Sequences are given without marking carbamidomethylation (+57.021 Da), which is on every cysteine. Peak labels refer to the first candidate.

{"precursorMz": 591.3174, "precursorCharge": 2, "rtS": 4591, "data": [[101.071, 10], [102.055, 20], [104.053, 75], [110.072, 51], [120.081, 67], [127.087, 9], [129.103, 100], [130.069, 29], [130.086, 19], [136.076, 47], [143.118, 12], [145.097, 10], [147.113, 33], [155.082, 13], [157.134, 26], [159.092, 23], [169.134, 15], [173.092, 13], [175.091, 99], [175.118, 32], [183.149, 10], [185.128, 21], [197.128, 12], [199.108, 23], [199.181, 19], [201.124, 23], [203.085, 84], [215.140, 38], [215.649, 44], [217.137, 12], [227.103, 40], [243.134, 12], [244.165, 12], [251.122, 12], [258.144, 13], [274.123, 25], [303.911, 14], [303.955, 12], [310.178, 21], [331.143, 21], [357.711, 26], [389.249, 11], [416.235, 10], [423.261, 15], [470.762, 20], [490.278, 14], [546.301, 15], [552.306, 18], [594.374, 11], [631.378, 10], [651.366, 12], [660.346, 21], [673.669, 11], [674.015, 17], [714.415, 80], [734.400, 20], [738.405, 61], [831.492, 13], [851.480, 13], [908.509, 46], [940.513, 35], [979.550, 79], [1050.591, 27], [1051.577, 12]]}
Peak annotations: y1 +K (147.113), y2 +Y (310.178), y3 +L (423.261), y4 +E (552.306), y5 +V (651.366), y6 +S (738.405), y7 +I (851.480), y8 +G (908.509), y9 +A (979.550), y9(2+) (490.278), y10 +A (1050.591), b2 +MA (203.085), b3 +A (274.123), b4 +G (331.143), y1-H2O (129.103), y1-NH3 (130.086), a2 (175.091), int. IS (201.124), int. EL-CO (215.140), int. EL (243.134), int. GIS (258.144), imm(E) (102.055), imm(M) (104.053), imm(Y) (136.076)
Assignment: MAAGISVELYK
How sure: 0.99
Error: +3.4 ppm | Bonds covered: 10 of 10 | Protein: Retinoid-inducible serine carboxypeptidase (Scpep1, Q920A5) | Organism: Mus musculus

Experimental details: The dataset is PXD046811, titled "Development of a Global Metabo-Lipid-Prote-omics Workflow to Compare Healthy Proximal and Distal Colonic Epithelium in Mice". The origin of the sample is Mus musculus. Recorded for this sample: genotype: wild type; health: healthy. Digested with trypsin. Data were collected with HCD fragmentation on Q Exactive HF-X.